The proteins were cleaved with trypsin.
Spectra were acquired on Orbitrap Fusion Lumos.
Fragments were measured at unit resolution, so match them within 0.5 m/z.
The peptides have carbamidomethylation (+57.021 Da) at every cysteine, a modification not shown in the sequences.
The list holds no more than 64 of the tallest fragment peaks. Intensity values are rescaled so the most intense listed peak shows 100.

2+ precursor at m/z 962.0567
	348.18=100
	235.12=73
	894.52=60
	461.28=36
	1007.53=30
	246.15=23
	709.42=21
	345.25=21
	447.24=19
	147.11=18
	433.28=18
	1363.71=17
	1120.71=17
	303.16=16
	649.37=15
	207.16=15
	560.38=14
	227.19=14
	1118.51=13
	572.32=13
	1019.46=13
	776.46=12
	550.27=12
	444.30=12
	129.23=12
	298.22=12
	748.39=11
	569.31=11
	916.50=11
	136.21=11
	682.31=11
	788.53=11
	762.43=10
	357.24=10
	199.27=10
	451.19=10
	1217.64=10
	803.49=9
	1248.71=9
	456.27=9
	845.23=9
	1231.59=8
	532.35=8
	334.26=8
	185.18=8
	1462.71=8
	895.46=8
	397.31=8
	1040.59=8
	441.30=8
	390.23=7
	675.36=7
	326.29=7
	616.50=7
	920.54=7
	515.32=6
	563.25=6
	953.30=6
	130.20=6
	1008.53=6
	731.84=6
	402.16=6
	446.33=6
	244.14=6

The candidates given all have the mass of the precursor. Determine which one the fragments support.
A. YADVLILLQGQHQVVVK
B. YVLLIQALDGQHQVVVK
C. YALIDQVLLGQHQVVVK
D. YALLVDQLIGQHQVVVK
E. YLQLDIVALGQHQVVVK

The answer is YALLVDQLIGQHQVVVK, option D.

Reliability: high, 99%
Assignments:
348.18: b3
235.12: b2
894.52: y8
461.28: b4
1007.53: y9
246.15: y2
709.42: y6
345.25: y3
147.11: y1
433.28: a4
1363.71: y12
1120.71: y10
207.16: a2
560.38: b5
572.32: y5
444.30: y4
916.50: b8
682.31: y12^2+
788.53: y14^2+
803.49: b7
1248.71: y11
845.23: y15^2+
532.35: a5
1462.71: b13-NH3
895.46: y8 iso1
675.36: b6
1008.53: y9 iso1